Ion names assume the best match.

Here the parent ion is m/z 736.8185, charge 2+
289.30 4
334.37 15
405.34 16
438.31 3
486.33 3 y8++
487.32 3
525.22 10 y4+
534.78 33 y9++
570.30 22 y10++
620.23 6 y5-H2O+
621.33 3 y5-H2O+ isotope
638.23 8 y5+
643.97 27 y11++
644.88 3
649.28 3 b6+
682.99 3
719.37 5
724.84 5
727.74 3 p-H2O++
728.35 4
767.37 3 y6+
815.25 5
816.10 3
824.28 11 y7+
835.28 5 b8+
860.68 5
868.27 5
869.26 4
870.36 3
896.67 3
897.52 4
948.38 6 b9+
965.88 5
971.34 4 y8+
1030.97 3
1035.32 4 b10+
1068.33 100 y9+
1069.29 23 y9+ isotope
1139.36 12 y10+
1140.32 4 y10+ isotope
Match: DAFAPFGEISNC[+45.9877]R - secure
PTMs: methylthio (MMTS) blocking on C12
Elemental formula: C63H93N17O20S2
Matched intensity: 75%
Bond coverage: 9 of 12
Protein match: RRM domain-containing protein (BEMITA_LOCUS13913, A0A9P0ANM0)
Position in protein: 114-126
Species: Bemisia tabaci
Residues whose order the peaks leave open: D1-A2, N11-R13

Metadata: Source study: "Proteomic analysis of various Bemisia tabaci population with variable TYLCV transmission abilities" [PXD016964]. Sample species: Bemisia tabaci. Enzyme: trypsin. Data acquired on LTQ Orbitrap Velos. The fragment scans are low resolution (about ±0.5 m/z).